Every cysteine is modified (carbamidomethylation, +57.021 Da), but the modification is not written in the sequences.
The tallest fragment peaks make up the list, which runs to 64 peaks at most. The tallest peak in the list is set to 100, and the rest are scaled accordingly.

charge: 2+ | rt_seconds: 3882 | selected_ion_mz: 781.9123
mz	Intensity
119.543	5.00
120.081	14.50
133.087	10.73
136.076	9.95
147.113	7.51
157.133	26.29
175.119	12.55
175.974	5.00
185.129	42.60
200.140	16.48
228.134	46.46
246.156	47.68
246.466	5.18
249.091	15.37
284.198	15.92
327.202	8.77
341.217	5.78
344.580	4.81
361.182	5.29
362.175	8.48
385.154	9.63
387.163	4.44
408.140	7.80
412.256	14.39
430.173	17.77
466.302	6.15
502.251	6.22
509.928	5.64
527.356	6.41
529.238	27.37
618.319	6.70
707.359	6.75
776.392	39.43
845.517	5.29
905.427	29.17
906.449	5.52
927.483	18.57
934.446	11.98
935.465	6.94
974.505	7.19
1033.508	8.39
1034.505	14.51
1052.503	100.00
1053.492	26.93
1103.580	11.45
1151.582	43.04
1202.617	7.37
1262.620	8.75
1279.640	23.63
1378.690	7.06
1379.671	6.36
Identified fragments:
* 120.081 = F immonium
* 157.133 = a2
* 175.119 = y1
* 185.129 = b2
* 200.140 = internal VQ-CO
* 228.134 = internal VQ
* 246.156 = y2
* 284.198 = b3
* 327.202 = internal VQV
* 341.217 = internal IVQ
* 361.182 = y3
* 412.256 = b4
* 618.319 = y6
* 776.392 = y8
* 905.427 = y9
* 927.483 = b9-H2O
* 1034.505 = y10-H2O
* 1052.503 = y10
* 1151.582 = y11
* 1262.620 = y12-NH3
* 1279.640 = y12
* 1378.690 = y13
Possible sequences: {"AIVQVFEGTSGIDAR": "99%"}
Modifications: none
Theoretical neutral mass: 1561.8100 Da
Precursor error: +0.0 ppm
Intensity explained: 67%
Protein: V-type proton ATPase subunit B, kidney isoform (ATP6V1B1, P15313)
Position in protein: 88-102
Organism: Homo sapiens
Order not shown by the fragments: A1-I2, G8-T9, S10-I12

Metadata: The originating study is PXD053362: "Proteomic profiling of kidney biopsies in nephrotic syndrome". Taxon: Homo sapiens. Recorded for this sample: material: laser-microdissected kidney biopsy tissue (FFPE); clinical group: idiopathic nephrotic syndrome. Digestion protease: trypsin. Which instrument and fragmentation? Orbitrap Exploris 480 and HCD.